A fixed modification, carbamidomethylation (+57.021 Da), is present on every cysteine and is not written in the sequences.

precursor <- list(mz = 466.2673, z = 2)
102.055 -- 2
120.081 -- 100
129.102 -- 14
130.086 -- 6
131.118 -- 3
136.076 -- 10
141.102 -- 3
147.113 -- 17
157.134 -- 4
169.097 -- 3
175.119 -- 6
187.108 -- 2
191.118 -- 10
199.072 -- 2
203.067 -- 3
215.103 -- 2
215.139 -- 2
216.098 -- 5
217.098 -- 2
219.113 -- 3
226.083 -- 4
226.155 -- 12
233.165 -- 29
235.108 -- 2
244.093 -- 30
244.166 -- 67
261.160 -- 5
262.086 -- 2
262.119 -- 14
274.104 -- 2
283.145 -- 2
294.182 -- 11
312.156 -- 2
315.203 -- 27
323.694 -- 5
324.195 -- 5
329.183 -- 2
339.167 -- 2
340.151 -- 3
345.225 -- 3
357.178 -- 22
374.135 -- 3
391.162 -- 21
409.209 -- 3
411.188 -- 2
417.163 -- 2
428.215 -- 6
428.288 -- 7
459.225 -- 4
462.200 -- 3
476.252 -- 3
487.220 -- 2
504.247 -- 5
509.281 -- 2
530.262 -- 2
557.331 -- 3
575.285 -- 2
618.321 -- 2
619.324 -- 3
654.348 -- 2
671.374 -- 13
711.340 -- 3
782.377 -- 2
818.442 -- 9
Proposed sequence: IFNEIAPK
P(correct): 0.99
Monoisotopic mass: 930.5175 Da | Precursor mass error: +2.8 ppm | Backbone bonds with an ion: 7 of 7 | Protein: Large ribosomal subunit protein bL17 (rplQ, Q8RE45) | Location: 79-86 | Organism: Fusobacterium nucleatum
Explained peaks:
120.081	Imm-F
244.166	y2
244.093	internal-NE
233.165	a2
315.203	y3
357.178	internal-NEI
391.162	internal-FNE
147.113	y1
262.119	internal-FN
129.102	y1-H2O
671.374	y6
226.155	y2-H2O
818.442	y7
428.288	y4
130.086	y1-NH3
428.215	internal-NEIA
216.098	internal-NE-CO
261.160	b2
504.247	b4
226.083	internal-NE-H2O
557.331	y5
169.097	internal-AP
141.102	internal-AP-CO
476.252	a4
654.348	y6-NH3
339.167	internal-NEI-H2O
102.055	Imm-E
487.220	b4-NH3

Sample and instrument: This sample is of Fusobacterium nucleatum subsp. nucleatum ATCC 23726 origin. Sample conditions: strain: ATCC 23726; material: cells; genome: NZ_CP028109.1. For digestion, trypsin was used. The peptide ions were fragmented by HCD; the mass spectrometer was Orbitrap Fusion.